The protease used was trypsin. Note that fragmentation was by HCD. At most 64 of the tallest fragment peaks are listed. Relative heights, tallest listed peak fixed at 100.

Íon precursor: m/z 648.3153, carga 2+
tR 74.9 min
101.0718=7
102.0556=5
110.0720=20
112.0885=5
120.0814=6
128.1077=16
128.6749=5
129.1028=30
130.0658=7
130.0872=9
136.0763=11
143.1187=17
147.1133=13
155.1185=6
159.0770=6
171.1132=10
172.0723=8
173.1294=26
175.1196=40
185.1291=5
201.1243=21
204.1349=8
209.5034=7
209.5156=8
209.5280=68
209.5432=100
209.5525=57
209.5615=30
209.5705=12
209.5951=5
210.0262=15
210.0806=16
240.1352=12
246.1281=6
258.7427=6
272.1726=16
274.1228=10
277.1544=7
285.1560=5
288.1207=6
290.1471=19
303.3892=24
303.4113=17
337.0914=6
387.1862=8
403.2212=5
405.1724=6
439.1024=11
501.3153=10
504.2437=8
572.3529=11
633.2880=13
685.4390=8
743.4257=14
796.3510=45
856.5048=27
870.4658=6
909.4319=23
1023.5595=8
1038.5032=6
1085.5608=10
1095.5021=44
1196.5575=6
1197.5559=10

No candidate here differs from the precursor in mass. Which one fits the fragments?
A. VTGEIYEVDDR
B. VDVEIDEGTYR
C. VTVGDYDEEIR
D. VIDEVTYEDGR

Which one? A, VTGEIYEVDDR. Matches among the b and y ions: 11 for A, 2 for B, 4 for C and 2 for D.

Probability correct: 99%
Labelled peaks: 102.0556 = E immonium, 112.0885 = R-NH3 immonium, 136.0763 = Y immonium, 173.1294 = a(2)+, 175.1196 = y(1)+, 201.1243 = b(2)+, 240.1352 = b(3)-H2O+, 288.1207 = internal TGE, 290.1471 = y(2)+, 387.1862 = b(4)+, 405.1724 = y(3)+, 504.2437 = y(4)+, 633.2880 = y(5)+, 796.3510 = y(6)+, 909.4319 = y(7)+, 1095.5021 = y(9)+, 1196.5575 = y(10)+